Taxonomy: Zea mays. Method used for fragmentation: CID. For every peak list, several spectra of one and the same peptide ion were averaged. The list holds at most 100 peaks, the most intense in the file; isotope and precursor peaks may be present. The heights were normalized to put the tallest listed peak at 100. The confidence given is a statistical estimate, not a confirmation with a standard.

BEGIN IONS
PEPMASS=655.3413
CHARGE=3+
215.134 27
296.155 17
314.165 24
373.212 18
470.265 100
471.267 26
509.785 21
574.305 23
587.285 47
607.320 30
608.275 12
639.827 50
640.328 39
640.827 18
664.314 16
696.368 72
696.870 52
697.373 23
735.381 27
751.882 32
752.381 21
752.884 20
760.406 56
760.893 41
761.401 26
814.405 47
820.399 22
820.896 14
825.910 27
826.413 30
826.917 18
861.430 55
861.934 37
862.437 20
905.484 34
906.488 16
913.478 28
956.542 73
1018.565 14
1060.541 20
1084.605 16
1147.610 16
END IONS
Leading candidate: ELAMQLMELGLQHPPTR - 0.99
Residues the ladder does not order: E1-L2, G10-L11, P15-R17
Peak annotations:
mz,ion
470.27,y4
696.37,y12^2
760.41,y13^2
861.43,y15^2
696.87,y12^2 13C
639.83,y11^2
640.33,y11^2 13C
861.93,y15^2 13C
905.48,y8
751.88,y13-NH3^2
826.41,y14^2 13C
607.32,y5
735.38,y6
825.91,y14^2
215.13,a2
471.27,y4 13C
314.17,b3
697.37,y12^2 13C2
574.31,y10^2
509.79,y9^2
752.38,y13-NH3^2 13C
862.44,y15^2 13C2
752.88,y13-NH3^2 13C2
826.92,y14^2 13C2
373.21,y3
640.83,y11^2 13C2
296.16,b3-H2O
1147.61,y10
906.49,y8 13C
1018.57,y9